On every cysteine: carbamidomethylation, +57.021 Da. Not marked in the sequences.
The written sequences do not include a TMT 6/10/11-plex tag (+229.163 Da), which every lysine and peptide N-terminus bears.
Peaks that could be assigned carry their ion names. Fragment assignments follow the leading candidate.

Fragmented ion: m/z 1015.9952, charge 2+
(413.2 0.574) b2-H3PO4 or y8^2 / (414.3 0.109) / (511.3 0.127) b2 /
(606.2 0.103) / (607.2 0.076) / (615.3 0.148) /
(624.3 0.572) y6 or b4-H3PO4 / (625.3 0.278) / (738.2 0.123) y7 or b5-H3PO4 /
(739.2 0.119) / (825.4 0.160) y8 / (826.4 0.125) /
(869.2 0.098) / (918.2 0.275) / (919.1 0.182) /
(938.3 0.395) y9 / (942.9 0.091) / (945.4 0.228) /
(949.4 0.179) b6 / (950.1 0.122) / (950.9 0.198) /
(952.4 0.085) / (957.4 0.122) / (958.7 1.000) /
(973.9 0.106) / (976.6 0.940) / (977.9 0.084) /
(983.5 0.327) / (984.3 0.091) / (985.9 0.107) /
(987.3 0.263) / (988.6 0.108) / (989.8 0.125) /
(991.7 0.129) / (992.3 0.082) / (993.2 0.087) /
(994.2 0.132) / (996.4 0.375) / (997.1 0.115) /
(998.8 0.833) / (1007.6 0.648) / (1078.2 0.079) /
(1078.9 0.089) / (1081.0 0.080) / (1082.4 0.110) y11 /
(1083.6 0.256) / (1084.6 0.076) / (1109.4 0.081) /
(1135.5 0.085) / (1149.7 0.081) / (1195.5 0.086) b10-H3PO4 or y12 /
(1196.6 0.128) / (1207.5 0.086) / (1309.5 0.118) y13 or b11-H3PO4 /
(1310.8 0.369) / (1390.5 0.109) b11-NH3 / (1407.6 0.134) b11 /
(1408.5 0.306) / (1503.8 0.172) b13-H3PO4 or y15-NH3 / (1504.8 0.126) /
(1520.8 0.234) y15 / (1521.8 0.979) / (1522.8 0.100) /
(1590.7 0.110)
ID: NS(ph)PNNISGISNPPGTPR
Match confidence: fairly high
Could also be: -
Modified residues: phosphorylation on S2 | Elemental formula: C79[13C]4H137N25[15N]O31P | Error: -1.3 ppm | Matched intensity: 22% | Cleavages seen: 5 of 16 | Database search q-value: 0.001 | From protein: Single-stranded DNA-binding protein 3 (SSBP3, Q9BWW4) | Neutral mass: 2029.976 Da | Residues whose order the peaks leave open: N1-S2, P3-I6, S7-G8, S10-N11, P12-R17

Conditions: Derived from Homo sapiens. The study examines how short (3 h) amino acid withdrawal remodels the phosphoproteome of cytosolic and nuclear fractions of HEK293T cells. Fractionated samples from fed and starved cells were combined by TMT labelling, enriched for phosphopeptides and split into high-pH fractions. The sample: strain: HEK293T; material: cells; extract: phosphopeptide enrichment (Fe-NTA); fraction: 4. The digest was prepared with trypsin. How were the spectra acquired? On Orbitrap Fusion Lumos, using CID. Low-resolution MS/MS; allow 0.5 m/z on fragment masses.